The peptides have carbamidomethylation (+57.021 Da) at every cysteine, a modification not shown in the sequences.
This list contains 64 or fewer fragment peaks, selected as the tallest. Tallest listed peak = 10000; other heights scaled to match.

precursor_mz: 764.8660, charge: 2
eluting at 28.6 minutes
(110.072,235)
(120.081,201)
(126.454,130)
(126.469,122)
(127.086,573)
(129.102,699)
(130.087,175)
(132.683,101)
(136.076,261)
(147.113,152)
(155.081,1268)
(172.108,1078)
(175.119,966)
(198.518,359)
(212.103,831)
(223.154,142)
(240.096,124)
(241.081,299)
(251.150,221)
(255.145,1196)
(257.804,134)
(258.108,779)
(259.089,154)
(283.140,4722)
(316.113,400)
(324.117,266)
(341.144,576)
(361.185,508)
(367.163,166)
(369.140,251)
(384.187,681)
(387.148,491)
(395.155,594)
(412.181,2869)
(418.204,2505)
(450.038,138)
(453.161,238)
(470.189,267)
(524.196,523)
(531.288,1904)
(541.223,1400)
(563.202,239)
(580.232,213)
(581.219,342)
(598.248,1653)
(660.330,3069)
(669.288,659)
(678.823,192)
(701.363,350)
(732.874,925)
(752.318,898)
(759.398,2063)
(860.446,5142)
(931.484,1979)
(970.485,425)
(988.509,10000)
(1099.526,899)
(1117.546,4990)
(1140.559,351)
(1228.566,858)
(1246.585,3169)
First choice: (+26.02)-AGQEEGATVEIGGER (probable, 85%); or another sequence or form (unlikely, 15%)
PTMs: an acetaldehyde adduct on the N-terminus | Precursor mass error: +0.6 ppm | Intensity explained: 86% | Bond coverage: 12 of 14 | Protein match: Aldehyde dehydrogenase (SMACR_08869, A0A8S8ZEQ2) | Neutral mass: 1527.717 Da | Order not shown by the fragments: A1-G2, G13-E14
Fragment assignments: 127.086 a(2) | 155.081 b(2) | 175.119 y(1) | 240.096 int QE-H2O | 255.145 a(3) | 258.108 int QE | 283.140 b(3) | 316.113 int EEG | 361.185 y(3) | 369.140 int QEE-H2O | 384.187 a(4) | 387.148 int QEE | 395.155 b(4)-NH3 | 412.181 b(4) | 418.204 y(4) | 524.196 b(5)-NH3 | 531.288 y(5) | 541.223 b(5) | 580.232 b(6)-H2O | 581.219 b(6)-NH3 | 598.248 b(6) | 660.330 y(6) | 669.288 b(7) | 678.823 y(13)-H2O++ | 752.318 b(8)-H2O | 759.398 y(7) | 860.446 y(8) | 931.484 y(9) | 970.485 y(10)-H2O | 988.509 y(10) | 1099.526 y(11)-H2O | 1117.546 y(11) | 1246.585 y(12)

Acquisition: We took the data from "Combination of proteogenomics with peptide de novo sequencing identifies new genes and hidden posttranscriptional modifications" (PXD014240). The sample is from Sordaria macrospora. Sample conditions: strain: R19027 (wild type); genotype: wild type; genome: PRJNA391581; material: mycelium; time: 7 days; medium: BMM liquid medium; method: trypsin digestion, pH 8. Protease used: trypsin.